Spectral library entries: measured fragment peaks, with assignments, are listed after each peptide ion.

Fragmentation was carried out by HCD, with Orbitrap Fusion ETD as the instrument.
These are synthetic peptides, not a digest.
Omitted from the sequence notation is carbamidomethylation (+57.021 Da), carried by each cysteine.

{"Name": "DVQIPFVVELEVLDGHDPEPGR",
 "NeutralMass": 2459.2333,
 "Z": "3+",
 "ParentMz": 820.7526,
 "peakList": {"1003.01": [100.0, "y18²⁺"],"343.16": [98.3, "b3"],"555.29": [55.6, "y5"],"187.11": [35.4, "a2"],"215.10": [32.1, "b2"],"329.19": [17.0, "y3"],"101.07": [14.6, "imm. Q"],"1092.51": [14.1, "y10"],"864.39": [14.1, "y8"],"979.41": 13.5,"245.13": [12.5, "int PF"],"1450.71": 12.3,"831.41": [11.4, "y15²⁺"],"214.16": [10.8, "int QI-CO"],"1059.55": [10.6, "y19²⁺"],"344.16": 10.4,"669.00": 10.3,"1191.57": [10.1, "y11"],"344.21": 9.9,"880.94": [9.6, "y16²⁺"],"456.25": [9.4, "b4"],"572.31": [9.2, "int PFVVE"],"1320.64": 8.8,"881.44": [8.5, "y16²⁺ 13C"],"814.43": 8.0,"443.26": [7.9, "int PFVV"],"913.51": 7.9,"994.01": [7.7, "y18-H2O²⁺"],"685.39": [7.6, "int PFVVEL"],"670.32": [7.1, "y6"],"232.13": 6.9,"217.13": [6.9, "int PF-CO"],"242.15": [6.5, "int QI"],"1433.69": [5.9, "y13"],"1321.62": 5.7,"178.22": 5.7,"954.99": 5.3,"120.08": [4.8, "imm. F"],"1563.74": 4.4,"243.12": 4.4}}
Conf.: high